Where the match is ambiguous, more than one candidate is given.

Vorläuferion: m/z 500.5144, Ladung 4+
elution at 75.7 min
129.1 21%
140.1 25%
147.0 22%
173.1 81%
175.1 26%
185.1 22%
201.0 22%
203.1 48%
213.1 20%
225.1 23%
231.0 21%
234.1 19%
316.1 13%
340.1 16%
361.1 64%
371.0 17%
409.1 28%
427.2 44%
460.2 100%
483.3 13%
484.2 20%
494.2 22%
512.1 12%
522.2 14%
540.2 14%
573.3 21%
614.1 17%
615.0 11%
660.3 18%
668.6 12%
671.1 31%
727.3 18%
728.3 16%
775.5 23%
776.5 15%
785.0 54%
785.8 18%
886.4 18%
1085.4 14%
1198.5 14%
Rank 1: TESIDLLTRELEDIHSK
Chance of being right: 0.99
Alternative assignments: none close
Formula: C85H143N23O32 | Share of listed intensity explained: 30% | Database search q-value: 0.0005 | Measured neutral mass: 1998.028 Da | Order not shown by the fragments: T1-E2, S3-I4, T8-D13
Peak assignments: 129.1: y1-H2O, 147.0: y1, 203.1: a2, 213.1: b2-H2O, 231.0: b2, 234.1: y2, 371.0: y3, 484.2: y4, 614.1: y10++, 671.1: y11++, 727.3: y12++, 785.0: y13++

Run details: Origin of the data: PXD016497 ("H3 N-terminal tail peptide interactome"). Organism(s): Xenopus laevis. Streptavidin beads carrying biotinylated H3.3 tail peptides incubated with interphase or mitotic egg extracts, washed, on-bead trypsin/LysC digestion, C18 StageTip desalting; RSLCnano nanoLC coupled to an Orbitrap Fusion Tribrid; Sequest HF search (Proteome Discoverer). Conditions of this sample: material: egg extract; extract: biotinylated H3.3 N-terminal tail peptide pull-down, streptavidin beads. Digested with trypsin. Fragmentation | HCD. Fragment tolerance: 0.5 m/z.